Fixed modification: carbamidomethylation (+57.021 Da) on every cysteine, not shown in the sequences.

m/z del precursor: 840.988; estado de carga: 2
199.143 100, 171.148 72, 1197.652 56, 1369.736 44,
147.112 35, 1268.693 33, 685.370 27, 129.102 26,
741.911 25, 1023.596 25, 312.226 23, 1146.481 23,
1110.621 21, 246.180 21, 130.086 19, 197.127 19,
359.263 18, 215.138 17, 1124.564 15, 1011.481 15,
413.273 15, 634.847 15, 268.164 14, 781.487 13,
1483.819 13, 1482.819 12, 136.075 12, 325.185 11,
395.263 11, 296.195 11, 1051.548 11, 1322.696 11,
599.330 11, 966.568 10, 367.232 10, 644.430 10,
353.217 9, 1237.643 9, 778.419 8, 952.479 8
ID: VVLTASSGGQHTALLVK (prob. 99%)
Mods: none | Formula: C74H129N21O23 | Calculated monoisotopic mass: 1679.9570 Da | Share of listed intensity explained: 82% | Bonds covered: 12 of 16 | Source protein: Regulator of chromosome condensation 1 (RCC1, A0A671W5U6) | Protein positions: 403-419 | Protein's organism: Sparus aurata
Ion assignments: y1 = 147.112; y2 = 246.180; y3 = 359.263; y6 = 644.430; y7 = 781.487; y9 = 966.568; y10 = 1023.596; y11 = 1110.621; y12 = 1197.652; y12^2+ = 599.330; y13 = 1268.693; y13^2+ = 634.847; y14 = 1369.736; y14^2+ = 685.370; y15 = 1482.819; y15^2+ = 741.911; b2 = 199.143; b3 = 312.226; b4 = 413.273; b14 = 1322.696; y1-18 = 129.102; y1-17 = 130.086; b4-18 = 395.263; a2 = 171.148; internal LT-18 = 197.127; internal LT = 215.138; y15 M+1 = 1483.819

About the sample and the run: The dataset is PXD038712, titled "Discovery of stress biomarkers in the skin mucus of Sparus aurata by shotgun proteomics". Taxonomy: Sparus aurata. Sample details: material: skin mucus; treatment: hypoxia. Enzymatic digestion was performed using trypsin. The mass spectrometer was Q Exactive.